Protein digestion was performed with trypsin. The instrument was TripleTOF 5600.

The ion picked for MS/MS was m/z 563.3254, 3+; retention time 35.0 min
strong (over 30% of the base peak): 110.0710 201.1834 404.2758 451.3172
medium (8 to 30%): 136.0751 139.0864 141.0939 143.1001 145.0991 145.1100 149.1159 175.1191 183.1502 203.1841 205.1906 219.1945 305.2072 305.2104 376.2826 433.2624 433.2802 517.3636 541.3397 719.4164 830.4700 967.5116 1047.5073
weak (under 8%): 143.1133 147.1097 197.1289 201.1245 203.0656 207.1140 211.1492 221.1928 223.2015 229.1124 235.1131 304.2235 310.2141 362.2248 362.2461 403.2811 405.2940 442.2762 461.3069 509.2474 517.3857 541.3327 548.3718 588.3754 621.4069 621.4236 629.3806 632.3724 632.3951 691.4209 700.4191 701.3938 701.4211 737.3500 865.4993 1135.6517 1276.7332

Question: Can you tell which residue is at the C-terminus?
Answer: Lysine [K].

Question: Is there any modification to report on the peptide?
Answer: Yes, it bears an iTRAQ 8-plex tag on the N-terminus and an iTRAQ 8-plex tag on K10.

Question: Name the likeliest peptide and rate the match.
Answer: (itraq8)-VLNSFSDGLK(itraq8)
ID confidence: very likely, 90%

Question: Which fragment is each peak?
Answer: {"305.2104": "cleaved tag", "376.2826": "a1", "404.2758": "b1", "451.3172": "y1", "517.3636": "b2", "621.4236": "y3", "700.4191": "b4-H2O", "701.4211": "b4-NH3", "719.4164": "y4-NH3", "865.4993": "b5"}